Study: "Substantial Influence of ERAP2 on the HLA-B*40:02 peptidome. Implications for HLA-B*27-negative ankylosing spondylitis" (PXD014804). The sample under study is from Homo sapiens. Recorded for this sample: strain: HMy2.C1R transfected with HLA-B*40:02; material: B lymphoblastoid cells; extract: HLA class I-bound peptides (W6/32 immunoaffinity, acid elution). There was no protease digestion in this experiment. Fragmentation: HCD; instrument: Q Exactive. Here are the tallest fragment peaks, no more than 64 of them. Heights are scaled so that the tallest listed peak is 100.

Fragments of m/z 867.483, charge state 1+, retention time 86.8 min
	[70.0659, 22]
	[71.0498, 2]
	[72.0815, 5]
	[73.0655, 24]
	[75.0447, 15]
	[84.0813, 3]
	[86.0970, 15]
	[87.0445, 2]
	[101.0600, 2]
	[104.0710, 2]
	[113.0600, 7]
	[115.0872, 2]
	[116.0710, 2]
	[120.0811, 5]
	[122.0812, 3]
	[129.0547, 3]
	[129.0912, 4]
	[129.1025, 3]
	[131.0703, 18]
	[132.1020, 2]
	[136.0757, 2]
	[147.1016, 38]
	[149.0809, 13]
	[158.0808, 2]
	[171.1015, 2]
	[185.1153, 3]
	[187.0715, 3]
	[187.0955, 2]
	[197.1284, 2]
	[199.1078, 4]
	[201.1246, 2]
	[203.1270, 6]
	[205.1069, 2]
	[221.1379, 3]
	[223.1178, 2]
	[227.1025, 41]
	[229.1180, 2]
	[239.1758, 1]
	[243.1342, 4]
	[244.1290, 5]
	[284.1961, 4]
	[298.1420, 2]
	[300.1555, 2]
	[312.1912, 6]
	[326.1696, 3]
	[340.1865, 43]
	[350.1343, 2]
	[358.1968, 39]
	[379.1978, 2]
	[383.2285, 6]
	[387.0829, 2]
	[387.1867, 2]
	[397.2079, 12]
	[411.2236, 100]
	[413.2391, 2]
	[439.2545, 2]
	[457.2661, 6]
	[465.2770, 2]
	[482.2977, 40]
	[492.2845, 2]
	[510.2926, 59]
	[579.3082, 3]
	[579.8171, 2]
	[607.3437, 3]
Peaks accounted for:
- 132.1020: y1 +L
- 358.1968: y3 +PE
- 457.2661: y4 +V
- 227.1025: b2 +PE
- 340.1865: b3 +I
- 411.2236: b4 +A
- 510.2926: b5 +V
- 607.3437: b6 +P
- 243.1342: y2-H2O
- 439.2545: y4-H2O
- 492.2845: b5-H2O
- 199.1078: a2
- 312.1912: a3
- 383.2285: a4
- 482.2977: a5
- 197.1284: VP internal
- 284.1961: IAV internal
- 326.1696: VPE internal
- 397.2079: AVPE internal
- 413.2391: EIAV internal
- 70.0659: imm. P
- 72.0815: imm. V
- 86.0970: imm. L/I
Top hit: PEIAVPEL 99%
Calculated mass: 866.4749 Da
Bonds covered: 6 of 7
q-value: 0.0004
Protein match: Ubiquitin-fold modifier-conjugating enzyme 1 (UFC1, Q9Y3C8)
Position in protein: 95-102
Taxon: Homo sapiens
Order not shown by the fragments: P1-E2